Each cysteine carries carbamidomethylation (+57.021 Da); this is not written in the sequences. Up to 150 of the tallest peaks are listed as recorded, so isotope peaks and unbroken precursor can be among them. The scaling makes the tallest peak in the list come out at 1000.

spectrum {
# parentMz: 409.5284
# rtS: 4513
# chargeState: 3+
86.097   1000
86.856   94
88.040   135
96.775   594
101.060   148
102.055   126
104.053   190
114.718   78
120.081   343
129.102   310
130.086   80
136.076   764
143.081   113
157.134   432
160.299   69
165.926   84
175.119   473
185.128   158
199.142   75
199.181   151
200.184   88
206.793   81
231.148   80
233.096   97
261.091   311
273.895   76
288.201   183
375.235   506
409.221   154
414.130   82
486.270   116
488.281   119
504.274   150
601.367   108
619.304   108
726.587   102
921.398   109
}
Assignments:
m/z 175.12: y1
m/z 288.20: y2
m/z 375.24: y3
m/z 504.27: y4
m/z 619.30: y5
m/z 185.13: b2
m/z 486.27: y4-H2O
m/z 157.13: a2
m/z 233.10: int. ME-CO
m/z 261.09: int. ME
m/z 86.10: imm(L/I)
m/z 88.04: imm(D)
m/z 102.06: imm(E)
m/z 104.05: imm(M)
m/z 136.08: imm(Y)
Call: ALMEYDESLR, high, 99%
PTMs: none
Chemical formula: C52H83N13O19S
Theoretical neutral mass: 1225.5649 Da
Matched intensity: 60%
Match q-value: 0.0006
Residues the ladder does not order: A1-L2, M3-Y5

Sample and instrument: The study's record names Escherichia coli and Bacillus subtilis subsp. subtilis 6051-HGW. Recorded for this sample: strain: K12; material: cells; medium: M9 minimal medium with glucose; treatment: glucose-2-13C labeling; dose: 0% 13C2 glucose (natural abundance). Proteins were subjected to digestion with trypsin. The instrument in this experiment was Q Exactive Plus; ions were fragmented by HCD.